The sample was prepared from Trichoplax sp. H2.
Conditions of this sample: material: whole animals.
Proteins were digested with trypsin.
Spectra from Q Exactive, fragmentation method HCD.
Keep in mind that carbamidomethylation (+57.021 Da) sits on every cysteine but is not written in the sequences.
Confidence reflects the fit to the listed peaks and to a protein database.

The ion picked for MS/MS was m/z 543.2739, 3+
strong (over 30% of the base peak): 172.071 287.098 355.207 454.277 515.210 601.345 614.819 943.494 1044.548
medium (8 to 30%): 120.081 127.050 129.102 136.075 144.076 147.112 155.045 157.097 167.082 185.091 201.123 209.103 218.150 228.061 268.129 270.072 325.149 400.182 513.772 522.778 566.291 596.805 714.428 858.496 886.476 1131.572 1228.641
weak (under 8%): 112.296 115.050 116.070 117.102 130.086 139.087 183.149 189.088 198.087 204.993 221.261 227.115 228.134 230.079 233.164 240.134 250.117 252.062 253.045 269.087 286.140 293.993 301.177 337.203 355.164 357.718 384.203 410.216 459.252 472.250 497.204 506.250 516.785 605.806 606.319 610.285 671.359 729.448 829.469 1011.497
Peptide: NGDLPSTGGDIFVHAK, near certain
Mods: none | Theoretical neutral mass: 1626.8002 Da | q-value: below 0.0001 | Precursor neutral mass: 1626.800 Da | Residues the ladder does not order: N1-G2, G9-D10
Interpreted peaks:
  147.112 y1 +K
  218.150 y2 +A
  355.207 y3 +H
  454.277 y4 +V
  601.345 y5 +F
  301.177 y5^2
  714.428 y6 +I
  357.718 y6^2
  886.476 y8 +GD
  943.494 y9 +G
  472.250 y9^2
  1044.548 y10 +T
  522.778 y10^2
  1131.572 y11 +S
  566.291 y11^2
  614.819 y12^2 +P
  671.359 y13^2 +L
  172.071 b2 +NG
  287.098 b3 +D
  400.182 b4 +L
  129.102 y1-18
  130.086 y1-17
  201.123 y2-17
  513.772 y10-18^2
  155.045 b2-17
  269.087 b3-18
  270.072 b3-17
  144.076 a2
  115.050 int. GG
  157.097 int. PS-28
  167.082 int. PS-18
  185.091 int. PS
  189.088 int. ST
  209.103 int. HA
  230.079 int. GGD
  286.140 int. GDL
  384.203 int. FVH
  515.210 int. PSTGGD
  120.081 F immonium